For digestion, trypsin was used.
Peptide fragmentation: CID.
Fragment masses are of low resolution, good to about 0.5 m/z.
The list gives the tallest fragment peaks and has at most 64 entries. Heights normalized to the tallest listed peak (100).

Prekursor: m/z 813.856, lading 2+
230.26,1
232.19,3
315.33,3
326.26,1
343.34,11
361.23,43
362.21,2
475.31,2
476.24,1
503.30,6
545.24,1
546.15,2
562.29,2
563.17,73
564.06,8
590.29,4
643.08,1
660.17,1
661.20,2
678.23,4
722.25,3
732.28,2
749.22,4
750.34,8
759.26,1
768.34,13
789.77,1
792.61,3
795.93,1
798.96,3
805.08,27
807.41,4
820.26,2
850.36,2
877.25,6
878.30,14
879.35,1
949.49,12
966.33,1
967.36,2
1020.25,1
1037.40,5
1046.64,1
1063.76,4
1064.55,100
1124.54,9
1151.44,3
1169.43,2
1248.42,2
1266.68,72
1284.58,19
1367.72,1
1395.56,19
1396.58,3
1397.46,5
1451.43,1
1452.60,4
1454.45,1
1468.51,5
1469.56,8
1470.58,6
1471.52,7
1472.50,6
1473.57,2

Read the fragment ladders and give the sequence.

The precursor sits at m/z 813.856 with charge 2+, so the neutral mass is 1625.697 Da.

Here is the y series, read from the C-terminus and starting from water plus a proton (19.018):
y2 232.19: +213.17 = a gap that fits G + R, or N + V (order open)
y3 361.23: +129.04 = E
y5 563.17: +201.94 = a gap that fits A + M, or D + S, or T + T (order open)
y6 678.23: +115.06 = D
y7 749.22: +70.99 = A
y? 877.25: +128.03 = a gap that fits Q, or A + G (order open)
y? 1037.40: +160.15 = C(+57.02)
y? 1124.54: +87.14 = S
y? 1284.58: +160.04 = C(+57.02)
From the final y ion to the full peptide (MH+): 342.12 = L/I with the terminal +229.16

From the N-terminus, the b series, with one proton (1.007) as its origin:
b1 343.34: +342.33 = L/I with the terminal +229.16
b2 503.30: +159.96 = C(+57.02)
b3 590.29: +86.99 = S
b4 750.34: +160.05 = C(+57.02)
b5 807.41: +57.07 = G
b6 878.30: +70.89 = A
b7 949.49: +71.19 = A
b8 1064.55: +115.06 = D
b9 1151.44: +86.89 = S
b10 1266.68: +115.24 = D
b11 1395.56: +128.88 = E
b12 1452.60: +57.04 = G
Mass difference, last b ion to MH+ minus H2O: 156.09 = R

Peptide match (+229.16)-LC(+57.02)SC(+57.02)GAADSDEGR; calc. mass 1625.698 Da. These steps cannot tell L from I.

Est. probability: 99%
Peak labels:
y2 232.19
y3 361.23
y5 563.17
y6 678.23
y7 749.22
y9 877.25
y10 1037.40
y11 1124.54
y12 1284.58
b1 343.34
b2 503.30
b3 590.29
b4 750.34
b5 807.41
b6 878.30
b7 949.49
b8 1064.55
b9 1151.44
b10 1266.68
b11 1395.56
b12 1452.60
b10-H2O 1248.42
a1 315.33
a2 475.31
a4 722.25
a6 850.36
parent-H2O++ 805.08
y3 iso1 362.21
y5 iso1 564.06
b6 iso1 879.35
b11 iso1 1396.58